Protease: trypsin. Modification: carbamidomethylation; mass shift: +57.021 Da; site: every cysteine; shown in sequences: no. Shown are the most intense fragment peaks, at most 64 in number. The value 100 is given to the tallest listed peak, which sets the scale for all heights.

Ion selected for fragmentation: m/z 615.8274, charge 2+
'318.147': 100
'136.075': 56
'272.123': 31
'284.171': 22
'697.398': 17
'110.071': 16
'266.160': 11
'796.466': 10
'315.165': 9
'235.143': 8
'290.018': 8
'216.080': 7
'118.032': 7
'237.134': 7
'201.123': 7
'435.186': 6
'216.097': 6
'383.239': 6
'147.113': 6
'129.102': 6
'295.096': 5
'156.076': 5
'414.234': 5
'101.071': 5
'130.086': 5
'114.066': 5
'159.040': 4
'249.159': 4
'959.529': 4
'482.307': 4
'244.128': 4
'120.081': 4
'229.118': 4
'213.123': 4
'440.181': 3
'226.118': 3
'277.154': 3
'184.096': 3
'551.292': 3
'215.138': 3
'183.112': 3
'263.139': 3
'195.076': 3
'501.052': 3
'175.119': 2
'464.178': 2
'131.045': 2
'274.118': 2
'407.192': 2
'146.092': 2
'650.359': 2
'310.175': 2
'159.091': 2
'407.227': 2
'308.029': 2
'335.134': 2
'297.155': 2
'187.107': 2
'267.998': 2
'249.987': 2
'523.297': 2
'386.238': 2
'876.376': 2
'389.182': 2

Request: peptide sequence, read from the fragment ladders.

From precursor m/z 615.8274 and charge 2+, the neutral mass comes to 1229.640 Da.

y ions, from the C-terminus, starting at water plus a proton (19.018):
y1 147.113: +128.095 = K
y2 284.171: +137.058 = H
y3 383.239: +99.068 = V
y4 482.307: +99.068 = V
y6 697.398: +215.091 = a gap that may be N + T, or Q + S (this step gives no order)
y7 796.466: +99.068 = V
y8 959.529: +163.063 = Y
Between the last y ion and the whole peptide (MH+): 271.12 = a gap that may be D + R (this step gives no order)

b fragments, read from the N-terminus, starting with one proton (1.007):
b1 159.040: +158.033 = D with the terminal +43.01
b2 272.123: +113.083 = L/I
b3 435.186: +163.063 = Y

That gives (+43.01)-DLYV{215.091}VVHK; these steps do not settle the rest. I and L are not distinguished.

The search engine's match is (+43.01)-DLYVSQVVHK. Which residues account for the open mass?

SQ accounts for the 215.091 gap (calc. 215.091).
The whole peptide comes to 1229.640 Da, against 1229.640 measured.

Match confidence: high, 85%
Assigned peaks:
y1+: 147.113
y2+: 284.171
y3+: 383.239
y4+: 482.307
y6+: 697.398
y7+: 796.466
y8+: 959.529
b1+: 159.040
b2+: 272.123
b3+: 435.186
y1-H2O+: 129.102
y1-NH3+: 130.086
y2-H2O+: 266.160
a1+: 131.045
a2+: 244.128
a3+: 407.192
int VS: 187.107
int SQ: 216.097
int YV-CO: 235.143
int VH: 237.134
int LY-CO: 249.159
int YV: 263.139
int LY: 277.154
int VSQ-H2O: 297.155
int VSQ: 315.165
int VSQV: 414.234
imm. Q: 101.071
imm. H: 110.071
imm. Y: 136.075